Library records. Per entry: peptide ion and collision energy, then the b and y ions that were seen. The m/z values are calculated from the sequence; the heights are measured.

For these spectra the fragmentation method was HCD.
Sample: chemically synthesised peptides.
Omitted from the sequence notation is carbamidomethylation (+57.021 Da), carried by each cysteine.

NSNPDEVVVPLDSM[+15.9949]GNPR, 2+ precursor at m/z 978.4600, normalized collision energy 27
175.119 -> 1 "y1"
202.082 -> 7 "b2"
272.172 -> 3 "y2"
316.125 -> 4 "b3"
443.236 -> 2 "y4"
657.247 -> 3 "b6"
677.304 -> 5 "y6"
756.316 -> 11 "b7"
792.331 -> 1 "y7"
820.901 -> 7 "y15++"
855.384 -> 13 "b8"
877.923 -> 2 "y16++"
954.453 -> 10 "b9"
1002.467 -> 100 "y9"
1101.536 -> 29 "y10"
1200.604 -> 26 "y11"
1299.673 -> 8 "y12"
1428.715 -> 2 "y13"
1640.795 -> 8 "y15"

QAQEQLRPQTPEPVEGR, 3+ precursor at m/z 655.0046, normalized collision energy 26
175.119 -> 2 "y1"
200.103 -> 23 "b2"
232.140 -> 15 "y2"
279.156 -> 15 "y5++"
328.162 -> 13 "b3"
361.183 -> 2 "y3"
392.203 -> 49 "y7++"
427.728 -> 2 "b7++"
442.727 -> 8 "y8++"
457.204 -> 9 "b4"
555.283 -> 34 "y10++"
557.304 -> 58 "y5"
585.263 -> 5 "b5"
590.807 -> 4 "b10++"
633.333 -> 88 "y11++"
686.347 -> 7 "y6"
689.875 -> 88 "y12++"
698.347 -> 2 "b6"
753.905 -> 85 "y13++"
783.400 -> 73 "y7"
818.426 -> 100 "y14++"
854.448 -> 8 "b7"
882.455 -> 100 "y15++"
884.447 -> 14 "y8"
917.974 -> 26 "y16++"
1109.559 -> 16 "y10"

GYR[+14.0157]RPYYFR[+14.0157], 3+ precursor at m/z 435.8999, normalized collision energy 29
189.135 -> 33 "y1"
221.092 -> 9 "b2"
250.137 -> 4 "y3++"
274.159 -> 68 "b4++"
336.203 -> 49 "y2"
380.195 -> 19 "y5++"
391.209 -> 7 "b3"
404.217 -> 6 "b6++"
458.245 -> 42 "y6++"
485.748 -> 19 "b7++"
499.266 -> 100 "y3"
547.310 -> 5 "b4"
559.283 -> 20 "b8++"
662.330 -> 31 "y4"
759.382 -> 77 "y5"

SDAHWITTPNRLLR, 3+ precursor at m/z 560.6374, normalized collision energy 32
175.119 -> 9 "y1"
203.066 -> 7 "b2"
274.103 -> 1 "b3"
384.746 -> 3 "y6++"
401.287 -> 1 "y3"
411.162 -> 15 "b4"
435.269 -> 3 "y7++"
485.793 -> 15 "y8++"
542.335 -> 49 "y9++"
597.242 -> 5 "b5"
635.375 -> 100 "y10++"
703.904 -> 13 "y11++"
710.326 -> 2 "b6"
739.423 -> 6 "y12++"
768.484 -> 1 "y6"

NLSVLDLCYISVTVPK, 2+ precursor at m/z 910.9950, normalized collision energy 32
147.113 -> 10 "y1"
228.134 -> 98 "b2"
244.166 -> 100 "y2"
315.166 -> 26 "b3"
343.234 -> 12 "y3"
414.235 -> 10 "b4"
444.282 -> 21 "y4"
527.319 -> 5 "b5"
543.350 -> 8 "y5"
630.382 -> 26 "y6"
642.346 -> 9 "b6"
743.466 -> 11 "y7"
755.430 -> 3 "b7"
906.529 -> 13 "y8"
915.460 -> 1 "b8"
1066.560 -> 26 "y9"
1078.524 -> 3 "b9"
1179.644 -> 13 "y10"
1191.608 -> 1 "b10"
1294.671 -> 26 "y11"
1407.755 -> 26 "y12"
1506.824 -> 7 "y13"
1593.856 -> 10 "y14"

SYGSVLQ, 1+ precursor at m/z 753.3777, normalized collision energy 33
147.076 -> 68 "y1"
251.103 -> 61 "b2"
260.160 -> 100 "y2"
308.124 -> 49 "b3"
395.156 -> 49 "b4"
494.225 -> 20 "b5"
607.309 -> 8 "b6"

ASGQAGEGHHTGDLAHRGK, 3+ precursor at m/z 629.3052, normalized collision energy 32
159.076 -> 15 "b2"
344.156 -> 13 "b4"
477.759 -> 8 "y9++"
497.294 -> 11 "y4"
546.289 -> 10 "y10++"
568.331 -> 10 "y5"
643.329 -> 17 "y12++"
681.415 -> 12 "y6"
707.850 -> 18 "y13++"
736.361 -> 69 "y14++"
771.880 -> 100 "y15++"
853.464 -> 14 "y8"
864.420 -> 42 "y17++"
907.936 -> 12 "y18++"
954.512 -> 22 "y9"
1091.570 -> 13 "y10"

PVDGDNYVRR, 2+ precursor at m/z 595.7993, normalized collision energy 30
175.119 -> 18 "y1"
197.128 -> 11 "b2"
312.155 -> 7 "b3"
354.201 -> 31 "y5++"
369.177 -> 2 "b4"
440.225 -> 100 "y7++"
484.204 -> 17 "b5"
497.739 -> 15 "y8++"
547.273 -> 8 "y9++"
707.395 -> 15 "y5"
879.443 -> 4 "y7"
994.470 -> 8 "y8"
1016.480 -> 12 "b9"

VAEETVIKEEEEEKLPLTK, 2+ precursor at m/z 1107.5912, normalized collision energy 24
458.297 -> 100 "y4"
530.246 -> 13 "b5"
571.381 -> 17 "y5"
629.314 -> 21 "b6"
699.476 -> 7 "y6"
742.398 -> 17 "b7"
828.519 -> 7 "y7"
842.972 -> 8 "y14++"
878.946 -> 9 "b15++"
893.496 -> 12 "y15++"
957.562 -> 12 "y8"
958.017 -> 9 "y16++"
999.536 -> 12 "b9"
1022.538 -> 14 "y17++"
1034.538 -> 9 "b18++"
1215.647 -> 16 "y10"
1257.621 -> 11 "b11"
1344.689 -> 11 "y11"
1386.663 -> 8 "b12"
1472.784 -> 23 "y12"
1585.868 -> 8 "y13"
1643.801 -> 8 "b14"
1756.885 -> 40 "b15"

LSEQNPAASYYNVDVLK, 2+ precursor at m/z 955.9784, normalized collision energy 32
147.113 -> 8 "y1"
201.123 -> 11 "b2"
260.197 -> 14 "y2"
330.166 -> 6 "b3"
359.265 -> 11 "y3"
458.225 -> 14 "b4"
474.292 -> 23 "y4"
572.267 -> 18 "b5"
573.361 -> 10 "y5"
669.320 -> 2 "b6"
670.348 -> 13 "y12++"
687.404 -> 19 "y6"
740.357 -> 3 "b7"
811.394 -> 3 "b8"
850.467 -> 23 "y7"
1013.530 -> 18 "y8"
1100.562 -> 46 "y9"
1171.599 -> 31 "y10"
1242.636 -> 14 "y11"
1339.689 -> 100 "y12"
1453.732 -> 16 "y13"

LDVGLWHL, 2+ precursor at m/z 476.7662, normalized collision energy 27
132.102 -> 4 "y1"
229.118 -> 79 "b2"
269.161 -> 68 "y2"
328.187 -> 4 "b3"
362.711 -> 11 "y6++"
385.208 -> 6 "b4"
455.240 -> 35 "y3"
568.324 -> 14 "y4"
625.346 -> 100 "y5"
724.414 -> 97 "y6"
821.430 -> 7 "b7"
839.441 -> 76 "y7"